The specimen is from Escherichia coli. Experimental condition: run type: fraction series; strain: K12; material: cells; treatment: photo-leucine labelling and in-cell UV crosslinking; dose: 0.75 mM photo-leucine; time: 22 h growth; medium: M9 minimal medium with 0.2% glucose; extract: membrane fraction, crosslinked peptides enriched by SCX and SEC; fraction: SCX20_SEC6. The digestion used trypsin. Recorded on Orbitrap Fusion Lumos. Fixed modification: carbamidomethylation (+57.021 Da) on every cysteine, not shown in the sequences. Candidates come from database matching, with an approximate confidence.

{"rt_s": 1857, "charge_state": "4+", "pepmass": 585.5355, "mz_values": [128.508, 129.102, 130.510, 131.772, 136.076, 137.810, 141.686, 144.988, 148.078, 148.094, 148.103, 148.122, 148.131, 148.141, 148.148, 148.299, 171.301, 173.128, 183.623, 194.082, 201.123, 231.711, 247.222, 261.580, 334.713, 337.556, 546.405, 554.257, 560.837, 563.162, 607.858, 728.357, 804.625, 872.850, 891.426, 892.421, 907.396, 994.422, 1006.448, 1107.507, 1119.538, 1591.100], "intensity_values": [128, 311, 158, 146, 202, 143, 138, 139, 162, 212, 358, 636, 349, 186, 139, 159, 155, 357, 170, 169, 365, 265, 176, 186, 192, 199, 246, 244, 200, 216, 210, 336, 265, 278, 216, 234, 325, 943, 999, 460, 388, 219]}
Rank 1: ISGYRNDVSDLIDYDDHTLK
Match probability: 0.90
Chemical formula: C101H155N27O37; Theoretical neutral mass: 2338.1077 Da; Backbone bonds with an ion: 6 of 19; Protein: Vitamin B12 transporter BtuB (btuB, Q8X714); Position in protein: 453-472; Taxon: Escherichia coli; Precursor neutral mass: 2338.113 Da; Residues whose order the peaks leave open: I1-S2, G3-D10, D15-K20
Explained peaks: 728.357: y6, 891.426: y7, 1006.448: y8, 1119.538: y9, 201.123: b2, 1107.507: b10, 554.257: b10++, 129.102: y1-H2O, 173.128: a2, 136.076: Imm-Y, 892.421: y7 M+1